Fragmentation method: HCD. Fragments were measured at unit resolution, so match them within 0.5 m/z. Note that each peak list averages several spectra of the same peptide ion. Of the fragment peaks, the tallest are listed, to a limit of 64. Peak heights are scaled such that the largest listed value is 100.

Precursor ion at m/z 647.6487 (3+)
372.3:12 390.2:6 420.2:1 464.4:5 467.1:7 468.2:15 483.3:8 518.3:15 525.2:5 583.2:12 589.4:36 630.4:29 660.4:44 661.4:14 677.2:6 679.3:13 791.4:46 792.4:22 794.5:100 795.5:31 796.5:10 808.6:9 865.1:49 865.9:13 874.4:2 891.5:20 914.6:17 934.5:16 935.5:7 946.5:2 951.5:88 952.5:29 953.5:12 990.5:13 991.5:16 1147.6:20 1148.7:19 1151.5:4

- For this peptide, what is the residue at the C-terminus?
  Lysine, symbol K.

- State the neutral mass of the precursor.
  From (m/z − 1.00728) × 3 we get 1939.924 Da.

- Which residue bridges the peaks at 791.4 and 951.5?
  A residue mass of 160.0, that of cysteine (C) with carbamidomethylation, matches the observed gap of 160.1.

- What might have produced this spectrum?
  * IVGGHSQDPVC[Carbamidomethyl]MAAENKK 99%

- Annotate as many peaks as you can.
  372.3 (y3-NH3+) | 464.4 (b5+) | 518.3 (y4+) | 589.4 (y5+) | 660.4 (y6+) | 677.2 (b13++) | 679.3 (b7+) | 791.4 (y7+) | 792.4 (y7+ 13C) | 794.5 (b8+) | 795.5 (b8+ 13C) | 865.1 (y16++) | 874.4 (b9-NH3+) | 891.5 (b9+) | 914.6 (y17++) | 934.5 (y8-NH3+) | 935.5 (y8-NH3+ 13C) | 951.5 (y8+) | 952.5 (y8+ 13C) | 990.5 (b10+) | 1147.6 (y10+)